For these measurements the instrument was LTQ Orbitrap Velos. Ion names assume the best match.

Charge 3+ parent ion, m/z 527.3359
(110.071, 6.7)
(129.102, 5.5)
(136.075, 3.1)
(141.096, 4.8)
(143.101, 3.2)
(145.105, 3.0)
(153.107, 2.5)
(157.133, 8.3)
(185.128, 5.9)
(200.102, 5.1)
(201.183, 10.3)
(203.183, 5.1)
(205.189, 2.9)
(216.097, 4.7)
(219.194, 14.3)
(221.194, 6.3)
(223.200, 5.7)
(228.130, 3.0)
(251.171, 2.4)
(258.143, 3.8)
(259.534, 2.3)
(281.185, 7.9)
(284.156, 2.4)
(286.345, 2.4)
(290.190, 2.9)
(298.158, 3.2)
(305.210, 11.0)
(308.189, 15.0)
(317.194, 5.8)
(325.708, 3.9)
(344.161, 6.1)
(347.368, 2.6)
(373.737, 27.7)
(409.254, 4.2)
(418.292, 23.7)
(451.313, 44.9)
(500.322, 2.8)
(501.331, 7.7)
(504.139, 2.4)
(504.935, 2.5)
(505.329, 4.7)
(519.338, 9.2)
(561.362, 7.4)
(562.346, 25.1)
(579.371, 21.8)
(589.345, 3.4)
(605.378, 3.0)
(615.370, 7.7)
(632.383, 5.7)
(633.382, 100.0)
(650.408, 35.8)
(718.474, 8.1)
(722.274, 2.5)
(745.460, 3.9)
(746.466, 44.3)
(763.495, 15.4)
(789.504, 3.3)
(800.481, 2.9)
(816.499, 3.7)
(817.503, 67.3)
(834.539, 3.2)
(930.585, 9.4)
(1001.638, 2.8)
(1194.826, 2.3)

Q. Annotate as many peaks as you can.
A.
- y1, 451.313
- y2, 579.371
- y2++, 290.190
- y3, 650.408
- y3++, 325.708
- y4, 763.495
- b1, 418.292
- b2, 519.338
- b3, 633.382
- b4, 746.466
- b5, 817.503
- b6, 930.585
- y2-H2O, 561.362
- y2-NH3, 562.346
- y3-NH3++, 317.194
- y4-NH3++, 373.737
- y5-NH3++, 409.254
- b2-H2O, 501.331
- b3-H2O, 615.370
- b5-NH3, 800.481
- a4, 718.474
- a5, 789.504
- int LA-CO, 157.133
- int LA, 185.128
- int AQ, 200.102
- int TN, 216.097
- int NL, 228.130
- cleaved tag, 305.210

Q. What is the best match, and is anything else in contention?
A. (itraq8)-ITNLALAQK(itraq8)
Conf.: 0.99